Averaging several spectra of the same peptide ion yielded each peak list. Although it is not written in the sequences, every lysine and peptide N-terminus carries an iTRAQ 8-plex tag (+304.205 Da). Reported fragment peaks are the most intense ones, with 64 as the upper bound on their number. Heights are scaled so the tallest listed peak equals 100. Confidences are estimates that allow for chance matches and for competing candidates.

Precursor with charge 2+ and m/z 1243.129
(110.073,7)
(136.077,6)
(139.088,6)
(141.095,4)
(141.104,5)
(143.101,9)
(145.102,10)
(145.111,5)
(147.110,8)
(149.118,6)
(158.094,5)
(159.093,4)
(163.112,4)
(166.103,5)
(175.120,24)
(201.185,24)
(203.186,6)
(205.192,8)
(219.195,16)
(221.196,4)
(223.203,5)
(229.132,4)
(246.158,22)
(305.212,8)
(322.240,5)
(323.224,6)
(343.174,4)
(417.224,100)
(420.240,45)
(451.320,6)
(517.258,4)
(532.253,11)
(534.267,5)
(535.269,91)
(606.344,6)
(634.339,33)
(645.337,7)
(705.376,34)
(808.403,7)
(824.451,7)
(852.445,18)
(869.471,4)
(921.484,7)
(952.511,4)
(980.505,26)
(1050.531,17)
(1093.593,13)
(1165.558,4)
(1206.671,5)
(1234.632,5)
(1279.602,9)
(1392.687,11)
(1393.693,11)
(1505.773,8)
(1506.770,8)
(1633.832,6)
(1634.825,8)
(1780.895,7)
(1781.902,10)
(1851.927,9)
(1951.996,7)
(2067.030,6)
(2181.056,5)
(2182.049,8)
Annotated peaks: 175.12 y1 +R | 246.16 y2 +A | 417.22 y4 +GN | 532.25 y5 +D | 645.34 y6 +L | 808.40 y7 +Y | 921.48 y8 +L | 1050.53 y9 +E | 1165.56 y10 +D | 1279.60 y11 +N | 1392.69 y12 +I | 1505.77 y13 +I | 1633.83 y14 +Q | 1780.90 y15 +F | 1851.93 y16 +A | 420.24 b1 +D | 535.27 b2 +D | 634.34 b3 +V | 705.38 b4 +A | 852.45 b5 +F | 980.51 b6 +Q | 1093.59 b7 +I | 1206.67 b8 +I | 158.09 y1-NH3 | 229.13 y2-NH3 | 343.17 y3-NH3 | 517.26 b2-H2O | 606.34 a3 | 824.45 a5 | 952.51 a6 | 1234.63 prec-NH3 2+ | 136.08 imm Y | 305.21 intact tag | 1393.69 y12 iso1 | 1506.77 y13 iso1 | 1634.83 y14 iso1 | 1781.90 y15 iso1
Proposed peptides: {"DDVAFQIINDELYLDGNAR": "99%"}
Modifications: only the fixed ones | Monoisotopic mass: 2484.2439 Da | Matched intensity: 76% | Bonds covered: 17 of 18

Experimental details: Source organism: Escherichia coli. Peptide fragmentation: HCD.